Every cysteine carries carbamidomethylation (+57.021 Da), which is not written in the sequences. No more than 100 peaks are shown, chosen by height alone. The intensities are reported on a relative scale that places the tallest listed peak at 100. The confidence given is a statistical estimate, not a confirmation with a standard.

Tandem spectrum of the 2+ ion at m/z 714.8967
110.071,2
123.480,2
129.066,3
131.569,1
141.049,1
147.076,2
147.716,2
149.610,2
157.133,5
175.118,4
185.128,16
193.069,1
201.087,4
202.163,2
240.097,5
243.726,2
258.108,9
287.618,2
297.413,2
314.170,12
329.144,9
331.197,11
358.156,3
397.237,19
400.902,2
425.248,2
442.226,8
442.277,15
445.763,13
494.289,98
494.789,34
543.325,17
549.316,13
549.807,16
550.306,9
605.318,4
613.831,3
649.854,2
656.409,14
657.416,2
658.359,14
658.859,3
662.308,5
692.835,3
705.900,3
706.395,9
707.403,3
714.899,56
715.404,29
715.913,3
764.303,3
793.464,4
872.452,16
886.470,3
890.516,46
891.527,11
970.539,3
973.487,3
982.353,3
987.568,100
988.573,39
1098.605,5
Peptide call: IAEQPPHLTPGIR (99%)
PTMs: none
Calculated mass: 1427.7885 Da
Order not fixed by the main ion series: P10-I12
Fragment ions: 110.071 imm H, 157.133 a2+, 175.118 y1+, 185.128 b2+, 201.087 AE internal, 240.097 EQ-H2O internal, 258.108 EQ internal, 314.170 b3+, 329.144 AEQ internal, 397.237 y7++, 425.248 y4-NH3+, 442.226 b4+, 442.277 y4+, 445.763 y8++, 494.289 y9++, 494.789 y9++ 13C, 543.325 y5+, 549.316 y10-H2O++, 549.807 y10-NH3++, 550.306 y10-NH3++ 13C, 613.831 y11-H2O++, 656.409 y6+, 657.416 y6+ 13C, 658.359 y12++, 658.859 y12++ 13C, 705.900 precursor-H2O++, 714.899 precursor++, 715.404 precursor++ 13C, 793.464 y7+, 886.470 b8+, 890.516 y8+, 891.527 y8+ 13C, 970.539 y9-NH3+, 987.568 y9+, 988.573 y9+ 13C, 1098.605 y10-NH3+

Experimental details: Material from Homo sapiens was analysed. The experiment used HCD for fragmentation.